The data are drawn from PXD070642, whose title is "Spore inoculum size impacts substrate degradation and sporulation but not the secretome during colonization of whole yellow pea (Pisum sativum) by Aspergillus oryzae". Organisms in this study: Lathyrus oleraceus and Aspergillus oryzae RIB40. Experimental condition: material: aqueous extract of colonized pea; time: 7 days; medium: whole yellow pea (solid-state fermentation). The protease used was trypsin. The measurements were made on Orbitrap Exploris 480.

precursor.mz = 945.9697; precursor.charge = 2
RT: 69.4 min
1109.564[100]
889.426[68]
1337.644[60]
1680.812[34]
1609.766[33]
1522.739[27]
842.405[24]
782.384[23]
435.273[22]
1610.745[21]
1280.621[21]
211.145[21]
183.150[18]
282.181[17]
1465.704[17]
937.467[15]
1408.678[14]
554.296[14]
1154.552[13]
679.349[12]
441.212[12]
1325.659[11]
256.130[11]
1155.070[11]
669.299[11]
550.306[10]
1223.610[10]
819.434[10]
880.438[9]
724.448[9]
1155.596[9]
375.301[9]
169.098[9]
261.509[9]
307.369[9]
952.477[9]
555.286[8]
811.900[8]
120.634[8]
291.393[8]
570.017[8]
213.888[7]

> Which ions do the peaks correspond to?
435.273: y3 +LFR | 550.306: y4 +D | 679.349: y5 +E | 842.405: y6 +Y | 1109.564: y9 +PGL | 555.286: y9^2 | 1223.610: y10 +N | 1280.621: y11 +G | 1337.644: y12 +G | 1408.678: y13 +A | 1465.704: y14 +G | 1522.739: y15 +G | 1609.766: y16 +S | 1680.812: y17 +A | 889.426: y18^2 +P | 211.145: b2 +LP | 282.181: b3 +A | 554.296: b7 | 782.384: b10 +GGN | 880.438: y18-H2O^2 | 183.150: a2 | 937.467: parent-NH3^2 | 169.098: internal-PA | 256.130: internal-PAS | 441.212: internal-PASGGA

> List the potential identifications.
LPASGGAGGNPGLYEDLFR - 99%

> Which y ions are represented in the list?
y3, y4, y5, y6, y9, y10, y11, y12, y13, y14, y15, y16, y17 and y18.